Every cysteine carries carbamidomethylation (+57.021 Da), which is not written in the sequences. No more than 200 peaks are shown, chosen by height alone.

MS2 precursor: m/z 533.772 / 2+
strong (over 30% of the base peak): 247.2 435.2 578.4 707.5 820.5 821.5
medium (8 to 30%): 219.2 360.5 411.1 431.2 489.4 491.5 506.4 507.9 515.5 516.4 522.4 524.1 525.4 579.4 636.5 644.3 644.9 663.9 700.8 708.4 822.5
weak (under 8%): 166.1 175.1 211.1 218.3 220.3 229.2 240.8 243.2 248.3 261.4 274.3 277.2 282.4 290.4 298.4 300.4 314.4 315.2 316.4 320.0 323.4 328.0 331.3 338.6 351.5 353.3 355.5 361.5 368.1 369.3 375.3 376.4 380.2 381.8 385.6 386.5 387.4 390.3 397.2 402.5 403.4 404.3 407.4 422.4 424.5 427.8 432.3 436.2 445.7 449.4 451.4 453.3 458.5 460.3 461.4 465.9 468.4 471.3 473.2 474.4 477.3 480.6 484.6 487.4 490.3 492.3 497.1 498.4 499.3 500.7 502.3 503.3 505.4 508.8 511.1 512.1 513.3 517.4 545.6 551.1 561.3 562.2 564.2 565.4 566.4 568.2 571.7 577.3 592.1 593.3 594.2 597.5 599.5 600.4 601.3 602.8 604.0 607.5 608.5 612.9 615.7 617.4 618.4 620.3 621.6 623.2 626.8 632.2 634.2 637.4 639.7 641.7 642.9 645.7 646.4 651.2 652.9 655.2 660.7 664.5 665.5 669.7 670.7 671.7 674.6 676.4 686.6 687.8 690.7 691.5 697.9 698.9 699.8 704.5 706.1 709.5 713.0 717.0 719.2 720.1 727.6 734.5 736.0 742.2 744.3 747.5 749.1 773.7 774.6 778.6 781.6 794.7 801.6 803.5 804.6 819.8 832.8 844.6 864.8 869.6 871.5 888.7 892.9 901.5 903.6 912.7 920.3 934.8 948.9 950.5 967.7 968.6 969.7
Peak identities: 219.2 a2, 247.2 b2, 360.5 b3, 361.5 b3 13C, 411.1 y6++, 431.2 y3, 432.3 y3 13C, 489.4 b4, 490.3 b4 13C, 578.4 y4, 579.4 y4 13C, 636.5 b5, 637.4 b5 13C, 707.5 y5, 708.4 y5 13C, 820.5 y6, 821.5 y6 13C, 901.5 b7, 967.7 y7
Leading candidate: VFLEFHQF, 99%
PTMs: none | Formula: C54H71N11O12 | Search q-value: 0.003 | From protein: Rho guanine nucleotide exchange factor 12 (Arhgef12, Q8R4H2) | Protein positions: 421-428 | Neutral mass: 1065.529 Da | Specificity: one end was not made by the enzyme

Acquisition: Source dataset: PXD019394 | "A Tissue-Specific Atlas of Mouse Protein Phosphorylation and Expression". The specimen is from Mus musculus. Sample details: run type: fraction series; material: brain; extract: whole proteome, in-gel tryptic digest; fraction: 3. Proteins were cut into peptides with trypsin. The instrument in this experiment was LTQ Orbitrap; ions were fragmented by CID. Fragment tolerance: 0.5 m/z.